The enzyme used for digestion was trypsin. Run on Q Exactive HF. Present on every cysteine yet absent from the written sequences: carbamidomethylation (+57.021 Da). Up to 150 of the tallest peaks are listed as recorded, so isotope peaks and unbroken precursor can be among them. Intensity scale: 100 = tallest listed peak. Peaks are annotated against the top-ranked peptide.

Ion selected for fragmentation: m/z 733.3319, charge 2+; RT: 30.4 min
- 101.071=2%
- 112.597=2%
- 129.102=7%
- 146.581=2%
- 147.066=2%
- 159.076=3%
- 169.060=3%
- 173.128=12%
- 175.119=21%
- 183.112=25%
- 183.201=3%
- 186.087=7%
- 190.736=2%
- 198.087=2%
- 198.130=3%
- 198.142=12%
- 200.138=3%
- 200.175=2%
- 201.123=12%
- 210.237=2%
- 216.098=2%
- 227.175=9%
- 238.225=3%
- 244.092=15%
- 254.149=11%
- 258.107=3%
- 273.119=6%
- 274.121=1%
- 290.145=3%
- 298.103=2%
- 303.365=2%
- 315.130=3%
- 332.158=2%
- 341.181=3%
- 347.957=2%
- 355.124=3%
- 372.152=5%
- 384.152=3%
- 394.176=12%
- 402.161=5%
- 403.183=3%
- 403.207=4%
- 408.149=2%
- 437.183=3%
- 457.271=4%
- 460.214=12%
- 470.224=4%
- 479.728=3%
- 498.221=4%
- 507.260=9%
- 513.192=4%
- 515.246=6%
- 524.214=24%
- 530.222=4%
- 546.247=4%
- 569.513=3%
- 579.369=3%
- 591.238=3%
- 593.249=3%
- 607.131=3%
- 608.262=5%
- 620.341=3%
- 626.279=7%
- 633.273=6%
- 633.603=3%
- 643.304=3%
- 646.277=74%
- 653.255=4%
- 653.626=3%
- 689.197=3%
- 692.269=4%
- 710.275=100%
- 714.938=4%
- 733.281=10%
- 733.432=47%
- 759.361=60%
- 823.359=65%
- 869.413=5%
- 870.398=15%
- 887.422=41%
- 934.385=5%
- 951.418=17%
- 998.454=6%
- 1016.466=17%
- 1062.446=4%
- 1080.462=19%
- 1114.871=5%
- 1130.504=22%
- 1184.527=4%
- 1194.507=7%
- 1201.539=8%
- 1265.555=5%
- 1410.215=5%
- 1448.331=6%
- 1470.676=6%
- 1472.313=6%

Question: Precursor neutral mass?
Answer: 1464.649 Da, calculated as (m/z − 1.00728) × 2.

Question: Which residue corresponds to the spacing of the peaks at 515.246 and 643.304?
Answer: The interval measures 128.058 and matches glutamine (Q), residue mass 128.059.

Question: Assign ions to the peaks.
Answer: 710.275 [y6] | 646.277 [y6-CH4SO] | 823.359 [y7] | 759.361 [y7-CH4SO] | 887.422 [y8-CH4SO] | 183.112 [b2-H2O] | 524.214 [y4] | 1130.504 [y10-CH4SO] | 175.119 [y1] | 1080.462 [y9] | 1016.466 [y9-CH4SO] | 951.418 [y8] | 244.092 [int. NE] | 201.123 [b2] | 173.128 [a2] | 460.214 [y4-CH4SO] | 254.149 [b3-H2O] | 1201.539 [y11-CH4SO] | 186.087 [int. AN] | 1194.507 [y10] | 626.279 [b6-NH3] | 273.119 [y2-NH3] | 515.246 [b5] | 633.273 [y11++] | 372.152 [int. NEQ] | 402.161 [int. SANE] | 934.385 [y8-NH3] | 653.255 [y5] | 692.269 [y6-H2O] | 1062.446 [y9-H2O] | 498.221 [b5-NH3] | 258.107 [int. EQ] | 315.130 [int. ANE] | 437.183 [y3] | 159.076 [int. SA] | 643.304 [b6] | 290.145 [y2] | 101.071 [imm. Q] | 216.098 [int. NE-CO] | 274.121 [y2-NH3 iso1]

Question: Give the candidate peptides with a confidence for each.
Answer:
1. LSANEQLGESM[+15.9949]DR (99%)

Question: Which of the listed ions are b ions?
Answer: b2, b5 and b6.